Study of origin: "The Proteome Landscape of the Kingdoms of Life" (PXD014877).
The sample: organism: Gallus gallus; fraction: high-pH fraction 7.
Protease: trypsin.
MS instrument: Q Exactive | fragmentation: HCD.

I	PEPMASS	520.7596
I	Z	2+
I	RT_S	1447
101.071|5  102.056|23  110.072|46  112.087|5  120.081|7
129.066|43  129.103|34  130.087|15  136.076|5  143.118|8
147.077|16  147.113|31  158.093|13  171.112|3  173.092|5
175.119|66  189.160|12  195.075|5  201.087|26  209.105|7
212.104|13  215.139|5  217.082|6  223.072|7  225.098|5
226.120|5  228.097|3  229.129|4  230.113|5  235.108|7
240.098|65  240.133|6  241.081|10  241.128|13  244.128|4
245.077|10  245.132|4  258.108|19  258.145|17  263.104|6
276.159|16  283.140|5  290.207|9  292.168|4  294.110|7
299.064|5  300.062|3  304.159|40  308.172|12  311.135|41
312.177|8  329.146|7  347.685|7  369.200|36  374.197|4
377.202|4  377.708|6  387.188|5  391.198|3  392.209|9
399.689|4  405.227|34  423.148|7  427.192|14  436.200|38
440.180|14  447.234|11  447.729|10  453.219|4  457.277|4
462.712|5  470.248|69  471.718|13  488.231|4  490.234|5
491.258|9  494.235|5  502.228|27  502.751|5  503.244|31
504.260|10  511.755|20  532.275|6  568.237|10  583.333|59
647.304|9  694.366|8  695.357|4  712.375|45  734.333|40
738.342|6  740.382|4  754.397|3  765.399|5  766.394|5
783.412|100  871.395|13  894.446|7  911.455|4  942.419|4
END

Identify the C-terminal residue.
Arginine (R)

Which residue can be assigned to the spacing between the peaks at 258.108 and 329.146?
Difference 71.038, in line with alanine (A) (residue mass 71.037).

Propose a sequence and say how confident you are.
EQAELTGHR
Match confidence: 0.99

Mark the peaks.
101.071,immonium Q
102.056,a1
110.072,immonium H
112.087,immonium R-NH3
158.093,y1-NH3
173.092,internal AE-CO
175.119,y1
201.087,internal AE
215.139,internal LT
230.113,a2
240.098,b2-H2O
241.081,b2-NH3
258.108,b2
292.168,y5^2
311.135,b3-H2O
312.177,y2
329.146,b3
347.685,y6-H2O^2
369.200,y3
392.209,y7^2
440.180,b4-H2O
447.234,y8-H2O^2
447.729,y8-NH3^2
453.219,y4-NH3
470.248,y4
511.755,p-H2O^2
583.333,y5
694.366,y6-H2O
695.357,y6-NH3
712.375,y6
765.399,y7-H2O
766.394,y7-NH3
783.412,y7
894.446,y8-NH3

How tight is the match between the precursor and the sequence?
Calculated m/z 520.7596 implies an error of 0.0 ppm.

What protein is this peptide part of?
Serine/threonine-protein phosphatase PGAM5, mitochondrial (PGAM5, A0A8V0ZA69, Gallus gallus), residues 179 to 187.

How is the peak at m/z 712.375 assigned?
Peak at m/z 712.375, assigned y6: the last 6 residues (ELTGHR), charge 1+.